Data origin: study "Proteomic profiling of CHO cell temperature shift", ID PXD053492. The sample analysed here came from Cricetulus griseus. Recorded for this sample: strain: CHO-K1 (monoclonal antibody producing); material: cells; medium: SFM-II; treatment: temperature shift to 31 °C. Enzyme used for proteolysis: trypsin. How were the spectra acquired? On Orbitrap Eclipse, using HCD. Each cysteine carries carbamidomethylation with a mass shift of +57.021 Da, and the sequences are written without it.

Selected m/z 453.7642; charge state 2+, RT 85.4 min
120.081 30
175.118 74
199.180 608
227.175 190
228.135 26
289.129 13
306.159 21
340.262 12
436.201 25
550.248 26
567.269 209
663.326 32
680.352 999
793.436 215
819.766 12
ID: IILNFMR 0.99
Molecular formula: C42H71N11O9S | Explained intensity: 100% | Bonds covered: 5 of 6 | Order not shown by the fragments: N4-F5
Peaks accounted for:
| m/z | ion |
|---|---|
| 120.081 | imm. F |
| 175.118 | y1 |
| 199.180 | a2 |
| 227.175 | b2 |
| 228.135 | internal-LN |
| 289.129 | y2-NH3 |
| 306.159 | y2 |
| 340.262 | b3 |
| 436.201 | y3-NH3 |
| 550.248 | y4-NH3 |
| 567.269 | y4 |
| 663.326 | y5-NH3 |
| 680.352 | y5 |
| 793.436 | y6 |